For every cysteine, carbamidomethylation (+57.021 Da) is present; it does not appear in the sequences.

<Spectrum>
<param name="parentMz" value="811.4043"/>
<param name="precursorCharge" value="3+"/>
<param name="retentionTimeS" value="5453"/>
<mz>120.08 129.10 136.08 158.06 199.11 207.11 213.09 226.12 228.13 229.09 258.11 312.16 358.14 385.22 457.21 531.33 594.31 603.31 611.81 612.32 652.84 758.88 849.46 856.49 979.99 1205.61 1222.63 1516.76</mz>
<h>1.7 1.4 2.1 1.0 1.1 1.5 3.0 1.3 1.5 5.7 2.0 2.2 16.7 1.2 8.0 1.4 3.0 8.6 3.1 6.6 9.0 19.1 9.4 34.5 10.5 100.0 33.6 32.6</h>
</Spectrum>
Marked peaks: immonium F at 120.08 | y1-H2O at 129.10 | b2 at 158.06 | int. PD at 213.09 | int. PQ at 226.12 | int. VQ at 228.13 | b3 at 229.09 | int. GAE at 258.11 | int. PDV at 312.16 | b4 at 358.14 | y3 at 385.22 | b5 at 457.21 | y10-H2O++ at 594.31 | y10++ at 603.31 | y11++ at 652.84 | y13++ at 758.88 | y7 at 849.46 | y17-NH3++ at 979.99 | y10 at 1205.61 | y13 at 1516.76
Peptide candidates:
- [Carbamyl]-GGAEVQIFAPDVPQMHVIDHTK - possible, 40%
- something unlisted - possible, 60%
Measured neutral mass: 2431.191 Da

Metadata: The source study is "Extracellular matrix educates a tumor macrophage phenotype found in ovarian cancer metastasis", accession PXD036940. The sample is from Homo sapiens. The study asks whether the tumor extracellular matrix directly educates tumor-associated macrophage phenotypes in ovarian cancer omental metastasis. Patient metastatic tissues were decellularized, and their ECM composition was profiled by ECM-focused proteomics; these profiles were grouped into ECM composition groups and related to disease score and immune cell counts. Monocytes were then cultured on the decellularized tissues. Experimental condition: clinical group: ovarian cancer metastasis; extract: ECM enrichment, urea solubilization, trypsin digest. The protein sample was treated with trypsin for digestion. Instrument: Q Exactive.